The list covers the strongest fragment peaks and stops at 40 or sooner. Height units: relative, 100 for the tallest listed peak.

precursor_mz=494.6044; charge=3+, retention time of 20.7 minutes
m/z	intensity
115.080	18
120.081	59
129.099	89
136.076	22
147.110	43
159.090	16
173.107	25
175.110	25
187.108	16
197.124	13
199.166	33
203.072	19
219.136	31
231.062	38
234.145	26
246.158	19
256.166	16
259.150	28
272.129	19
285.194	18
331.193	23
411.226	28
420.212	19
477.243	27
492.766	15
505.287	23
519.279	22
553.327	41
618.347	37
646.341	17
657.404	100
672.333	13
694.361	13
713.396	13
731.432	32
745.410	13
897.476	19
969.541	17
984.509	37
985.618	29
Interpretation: GDVIISNDGHTILK, probability 90%
PTMs: none | Monoisotopic mass: 1480.7886 Da | Mass error: +1.9 ppm | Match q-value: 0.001 | Observed mass: 1480.791 Da | Order taken from the database: G1-V3, N7-L13
Matched peaks:
| m/z | ion |
|---|---|
| 147.110 | y1+ |
| 272.129 | b3+ |
| 492.766 | y9++ |
| 897.476 | y8+ |
| 984.509 | y9+ |

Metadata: The peptides result from digestion with trypsin.